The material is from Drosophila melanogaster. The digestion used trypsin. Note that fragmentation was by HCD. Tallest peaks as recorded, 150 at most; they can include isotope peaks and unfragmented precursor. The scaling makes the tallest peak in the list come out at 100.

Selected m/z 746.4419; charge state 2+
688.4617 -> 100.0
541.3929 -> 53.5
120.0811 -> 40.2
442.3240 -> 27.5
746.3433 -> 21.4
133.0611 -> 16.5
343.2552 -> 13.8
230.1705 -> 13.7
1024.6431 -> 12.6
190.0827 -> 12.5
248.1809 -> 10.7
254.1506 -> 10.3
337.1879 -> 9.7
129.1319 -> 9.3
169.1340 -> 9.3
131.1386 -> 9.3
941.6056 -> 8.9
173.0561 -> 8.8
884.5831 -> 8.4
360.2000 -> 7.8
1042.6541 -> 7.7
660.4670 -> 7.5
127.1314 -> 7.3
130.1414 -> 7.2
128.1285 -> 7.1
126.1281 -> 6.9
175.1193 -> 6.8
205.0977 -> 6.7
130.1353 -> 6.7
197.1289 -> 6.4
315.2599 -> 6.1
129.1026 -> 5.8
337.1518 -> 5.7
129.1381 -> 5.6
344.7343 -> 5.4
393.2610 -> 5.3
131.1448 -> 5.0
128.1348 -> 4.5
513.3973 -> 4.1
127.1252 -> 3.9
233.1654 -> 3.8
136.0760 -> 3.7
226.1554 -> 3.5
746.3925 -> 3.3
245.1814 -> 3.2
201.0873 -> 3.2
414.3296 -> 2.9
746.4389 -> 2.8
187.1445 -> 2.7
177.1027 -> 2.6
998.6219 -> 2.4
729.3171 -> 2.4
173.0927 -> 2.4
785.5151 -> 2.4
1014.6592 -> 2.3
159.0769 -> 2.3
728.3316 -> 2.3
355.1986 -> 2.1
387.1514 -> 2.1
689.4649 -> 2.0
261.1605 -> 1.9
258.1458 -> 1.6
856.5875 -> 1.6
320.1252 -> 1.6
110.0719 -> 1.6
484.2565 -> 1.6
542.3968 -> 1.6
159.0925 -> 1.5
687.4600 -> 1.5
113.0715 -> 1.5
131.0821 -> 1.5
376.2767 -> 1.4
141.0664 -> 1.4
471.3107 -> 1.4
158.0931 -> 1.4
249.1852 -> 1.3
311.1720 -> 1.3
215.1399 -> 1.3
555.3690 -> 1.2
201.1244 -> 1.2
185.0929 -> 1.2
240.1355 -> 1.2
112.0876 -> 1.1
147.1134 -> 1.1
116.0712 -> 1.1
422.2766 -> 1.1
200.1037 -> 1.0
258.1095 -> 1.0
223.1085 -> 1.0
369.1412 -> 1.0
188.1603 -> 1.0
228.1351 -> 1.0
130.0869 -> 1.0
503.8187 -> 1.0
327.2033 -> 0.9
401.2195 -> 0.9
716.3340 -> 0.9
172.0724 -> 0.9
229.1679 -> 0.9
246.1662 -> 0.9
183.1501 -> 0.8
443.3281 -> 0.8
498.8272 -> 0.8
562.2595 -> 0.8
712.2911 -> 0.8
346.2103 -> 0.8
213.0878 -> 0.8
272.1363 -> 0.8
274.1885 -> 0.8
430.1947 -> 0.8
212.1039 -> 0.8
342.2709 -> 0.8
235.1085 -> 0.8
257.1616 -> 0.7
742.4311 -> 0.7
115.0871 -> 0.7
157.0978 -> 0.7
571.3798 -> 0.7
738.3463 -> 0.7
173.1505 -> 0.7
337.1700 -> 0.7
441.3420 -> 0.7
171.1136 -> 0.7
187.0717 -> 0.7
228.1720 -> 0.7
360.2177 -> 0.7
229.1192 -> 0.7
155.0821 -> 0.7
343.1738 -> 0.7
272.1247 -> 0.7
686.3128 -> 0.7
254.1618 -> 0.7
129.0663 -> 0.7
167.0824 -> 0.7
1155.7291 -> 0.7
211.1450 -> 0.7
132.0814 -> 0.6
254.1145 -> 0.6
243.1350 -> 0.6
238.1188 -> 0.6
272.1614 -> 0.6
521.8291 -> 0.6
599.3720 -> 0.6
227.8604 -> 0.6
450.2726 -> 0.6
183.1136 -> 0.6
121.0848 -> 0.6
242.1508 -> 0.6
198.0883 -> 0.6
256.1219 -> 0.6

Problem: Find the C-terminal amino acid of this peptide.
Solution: Asparagine, N.

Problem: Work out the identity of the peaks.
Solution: 133.0611 y1 | 190.0827 y2 | 337.1518 y3 | 343.2552 b1 | 442.3240 b2 | 541.3929 b3 | 688.4617 b4 | 785.5151 b5 | 884.5831 b6 | 941.6056 b7 | 1042.6541 b8 | 1155.7291 b9 | 172.0724 y2-H2O | 173.0561 y2-NH3 | 320.1252 y3-NH3 | 1024.6431 b8-H2O | 315.2599 a1 | 414.3296 a2 | 513.3973 a3 | 660.4670 a4 | 856.5875 a6 | 1014.6592 a8 | 129.1026 internal VG-CO | 131.0821 internal GT-CO | 141.0664 internal GT-H2O | 157.0978 internal VG | 159.0769 internal GT | 169.1340 internal PV-CO | 177.1027 internal FG-CO | 187.1445 internal TI-CO | 197.1289 internal PV | 205.0977 internal FG | 215.1399 internal TI | 233.1654 internal IF-CO | 240.1355 internal VGT-H2O | 254.1506 internal PVG | 258.1458 internal VGT | 261.1605 internal IF | 272.1614 internal GTI | 355.1986 internal PVGT | 401.2195 internal FPVG | 120.0811 imm. F | 230.1705 cleaved tag | 126.1281 tag reporter | 127.1252 tag reporter | 127.1314 tag reporter | 128.1285 tag reporter | 128.1348 tag reporter | 129.1319 tag reporter | 129.1381 tag reporter | 130.1353 tag reporter | 130.1414 tag reporter | 131.1386 tag reporter | 131.1448 tag reporter | 121.0848 imm. F M+1 | 443.3281 b2 M+1 | 542.3968 b3 M+1 | 689.4649 b4 M+1

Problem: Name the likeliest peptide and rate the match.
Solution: (tmt)-IVVFPVGTIFGN
Conf.: secure, 99%

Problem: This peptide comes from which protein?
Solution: CG15717-PA (CG15717, B4F5F3), residues 241 to 252; number of other genes with the same peptide: 1.